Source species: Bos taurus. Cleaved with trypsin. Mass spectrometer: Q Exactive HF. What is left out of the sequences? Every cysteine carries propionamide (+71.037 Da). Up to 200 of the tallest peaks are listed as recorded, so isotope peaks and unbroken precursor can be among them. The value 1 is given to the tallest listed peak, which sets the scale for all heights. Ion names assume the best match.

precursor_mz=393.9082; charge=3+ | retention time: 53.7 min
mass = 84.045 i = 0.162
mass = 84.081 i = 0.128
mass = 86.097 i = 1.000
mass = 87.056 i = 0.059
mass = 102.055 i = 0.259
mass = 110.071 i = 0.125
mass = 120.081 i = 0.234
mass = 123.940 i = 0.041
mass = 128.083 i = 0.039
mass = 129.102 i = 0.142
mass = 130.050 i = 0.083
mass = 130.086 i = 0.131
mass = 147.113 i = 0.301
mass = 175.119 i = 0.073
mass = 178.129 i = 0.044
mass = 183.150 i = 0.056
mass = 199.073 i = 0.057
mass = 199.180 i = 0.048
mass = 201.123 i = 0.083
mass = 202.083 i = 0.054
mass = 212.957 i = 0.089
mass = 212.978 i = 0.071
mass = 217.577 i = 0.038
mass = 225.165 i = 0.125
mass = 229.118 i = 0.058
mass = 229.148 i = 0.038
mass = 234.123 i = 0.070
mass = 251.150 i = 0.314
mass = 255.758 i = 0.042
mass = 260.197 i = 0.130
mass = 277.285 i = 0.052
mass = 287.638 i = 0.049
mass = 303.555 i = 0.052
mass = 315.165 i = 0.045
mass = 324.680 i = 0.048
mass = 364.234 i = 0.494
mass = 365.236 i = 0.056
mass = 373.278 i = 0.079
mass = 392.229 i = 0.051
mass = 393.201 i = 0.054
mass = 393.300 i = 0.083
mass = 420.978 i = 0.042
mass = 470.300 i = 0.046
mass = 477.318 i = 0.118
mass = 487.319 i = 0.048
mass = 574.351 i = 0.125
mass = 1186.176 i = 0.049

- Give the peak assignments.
  147.11 -> y1 +K | 260.20 -> y2 +L | 373.28 -> y3 +L | 487.32 -> y4 +N | 574.35 -> y5 +S | 251.15 -> b2 +LH | 364.23 -> b3 +I | 477.32 -> b4 +L | 129.10 -> y1-18 | 130.09 -> y1-17 | 470.30 -> y4-17 | 202.08 -> int(SN) | 315.17 -> int(SNL) | 84.05 -> imm E-18 | 84.08 -> imm K-17 | 86.10 -> imm L/I | 87.06 -> imm N | 102.06 -> imm E | 110.07 -> imm H | 365.24 -> b3 isotope

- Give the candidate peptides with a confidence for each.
  LHILESNLLK
Reliability: high, 99%
Also possible: nothing close

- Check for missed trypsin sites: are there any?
  No.